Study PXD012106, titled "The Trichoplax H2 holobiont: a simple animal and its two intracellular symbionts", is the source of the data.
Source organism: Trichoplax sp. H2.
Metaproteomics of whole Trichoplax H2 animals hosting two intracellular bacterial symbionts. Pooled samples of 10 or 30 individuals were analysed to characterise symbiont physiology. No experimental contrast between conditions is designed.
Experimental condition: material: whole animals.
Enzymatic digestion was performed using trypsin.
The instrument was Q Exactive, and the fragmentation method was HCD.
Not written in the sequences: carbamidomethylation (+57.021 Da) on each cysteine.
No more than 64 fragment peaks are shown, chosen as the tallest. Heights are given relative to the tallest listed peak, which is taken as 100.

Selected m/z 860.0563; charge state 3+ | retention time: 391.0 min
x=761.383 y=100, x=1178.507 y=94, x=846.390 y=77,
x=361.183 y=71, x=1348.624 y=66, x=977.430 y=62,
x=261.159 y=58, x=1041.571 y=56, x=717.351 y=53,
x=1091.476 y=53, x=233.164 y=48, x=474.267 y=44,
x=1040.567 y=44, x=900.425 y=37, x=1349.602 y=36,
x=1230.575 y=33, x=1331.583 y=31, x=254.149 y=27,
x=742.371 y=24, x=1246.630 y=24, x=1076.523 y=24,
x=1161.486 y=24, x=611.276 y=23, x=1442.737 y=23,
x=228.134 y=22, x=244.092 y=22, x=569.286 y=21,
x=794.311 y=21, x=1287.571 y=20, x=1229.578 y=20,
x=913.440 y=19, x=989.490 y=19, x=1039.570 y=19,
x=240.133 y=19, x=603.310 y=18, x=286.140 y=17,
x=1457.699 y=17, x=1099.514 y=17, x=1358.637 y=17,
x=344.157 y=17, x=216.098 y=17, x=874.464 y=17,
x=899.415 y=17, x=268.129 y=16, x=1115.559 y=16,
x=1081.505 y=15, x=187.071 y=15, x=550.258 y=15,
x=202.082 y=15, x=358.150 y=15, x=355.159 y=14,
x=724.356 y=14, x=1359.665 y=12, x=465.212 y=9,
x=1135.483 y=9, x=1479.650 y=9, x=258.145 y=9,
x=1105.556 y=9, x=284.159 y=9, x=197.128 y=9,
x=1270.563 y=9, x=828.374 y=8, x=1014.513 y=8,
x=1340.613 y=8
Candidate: EGVSQQLGNWMGISNMENELGER (99%)
Mods: none | Chemical formula: C106H168N32O39S2 | Theoretical neutral mass: 2577.1588 Da | Precursor mass error: -4.5 ppm | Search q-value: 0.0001 | Protein: phosphoenolpyruvate carboxykinase (GTP) (TRIADDRAFT_49773, B3RIR2) | Measured neutral mass: 2577.147 Da | Order not shown by the fragments: E1-G2, S4-L7, G8-N9, G21-R23
Annotation: 1178.507 y10, 846.390 y7, 361.183 y3, 1348.624 y12, 977.430 y8, 717.351 y6, 1091.476 y9, 474.267 y4, 1331.583 y12-NH3, 742.371 b7, 1161.486 y10-NH3, 611.276 b6-H2O, 244.092 internal-EN, 1287.571 b12, 913.440 b9, 603.310 y5, 286.140 b3, 1099.514 b10, 344.157 y3-NH3, 216.098 internal-SQ, 268.129 b3-H2O, 1081.505 b10-H2O, 187.071 b2, 202.082 internal-SN, 358.150 internal-GNW, 355.159 b4-H2O, 724.356 b7-H2O, 1479.650 y13, 258.145 a3, 1270.563 b12-NH3, 828.374 y7-H2O
Probable second peptide in the scan: VYCENQPMLPVGLSDIPGESMLK, charge 3, m/z 859.75; its peaks: 761.383 y7, 794.311 b6, 874.464 y8, 989.490 y9, 1076.523 y10, 1135.483 b9, 1246.630 y12